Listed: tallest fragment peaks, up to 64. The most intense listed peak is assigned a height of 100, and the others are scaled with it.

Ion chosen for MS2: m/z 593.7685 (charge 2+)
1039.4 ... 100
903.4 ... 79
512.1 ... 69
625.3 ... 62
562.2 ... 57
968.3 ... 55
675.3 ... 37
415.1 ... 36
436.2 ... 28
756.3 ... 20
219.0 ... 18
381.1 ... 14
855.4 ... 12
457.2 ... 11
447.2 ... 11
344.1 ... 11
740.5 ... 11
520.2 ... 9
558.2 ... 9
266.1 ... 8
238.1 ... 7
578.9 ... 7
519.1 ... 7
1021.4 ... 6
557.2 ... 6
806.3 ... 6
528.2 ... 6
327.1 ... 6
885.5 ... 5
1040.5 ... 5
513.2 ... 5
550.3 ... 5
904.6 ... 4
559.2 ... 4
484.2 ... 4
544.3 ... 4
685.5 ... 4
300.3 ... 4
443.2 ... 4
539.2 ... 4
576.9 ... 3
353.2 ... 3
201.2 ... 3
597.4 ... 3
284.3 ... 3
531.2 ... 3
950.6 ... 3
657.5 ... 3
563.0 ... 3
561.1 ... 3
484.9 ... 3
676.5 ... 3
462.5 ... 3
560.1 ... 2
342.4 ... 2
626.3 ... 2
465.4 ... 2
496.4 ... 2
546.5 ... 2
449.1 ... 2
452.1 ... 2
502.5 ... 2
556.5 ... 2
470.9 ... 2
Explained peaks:
y(2)	219.0
y(4)	447.2
y(5)	562.2
y(6)	675.3
y(7)	806.3
y(8)	903.4
b(4)	381.1
b(5)	512.1
b(6)	625.3
b(7)	740.5
b(8)	855.4
b(9)	968.3
b(10)	1039.4
y(2)-H2O	201.2
b(3)-H2O	266.1
b(10)-H2O	1021.4
a(4)	353.2
a(5)	484.2
b(5)+i	513.2
y(5)+i	563.0
b(6)+i	626.3
y(6)+i	676.5
b(10)+i	1040.5
Proposed sequence: (pyro)-QTAPMLDDLAE 0.99
Elemental formula: C50H79N11O20S
Monoisotopic mass: 1185.5224 Da
Precursor error: +0.1 ppm
Matched intensity: 70%
Bond coverage: 8 of 10
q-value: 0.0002
Protein match: Phospho-2-dehydro-3-deoxyheptonate aldolase, tyrosine-inhibited (aro4, Q9UT09)
Protein positions: 350-360
Species: Schizosaccharomyces pombe
Order not fixed by the main ion series: Q1-A3

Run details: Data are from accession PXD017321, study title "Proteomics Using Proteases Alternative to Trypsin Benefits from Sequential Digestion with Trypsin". The sample was prepared from Schizosaccharomyces pombe OY26. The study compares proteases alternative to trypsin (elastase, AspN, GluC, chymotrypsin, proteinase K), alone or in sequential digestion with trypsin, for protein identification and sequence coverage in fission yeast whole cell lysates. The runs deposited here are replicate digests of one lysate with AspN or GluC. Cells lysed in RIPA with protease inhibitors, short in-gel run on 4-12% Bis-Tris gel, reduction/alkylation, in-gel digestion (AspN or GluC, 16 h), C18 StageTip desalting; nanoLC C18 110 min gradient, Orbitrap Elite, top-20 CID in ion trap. Conditions of this sample: strain: oy26; material: whole cell lysate; extract: in-gel digest with GluC. Proteolytic enzyme: Glu-C. Which instrument and fragmentation? LTQ Orbitrap Elite and CID. Low-resolution MS/MS; allow 0.5 m/z on fragment masses.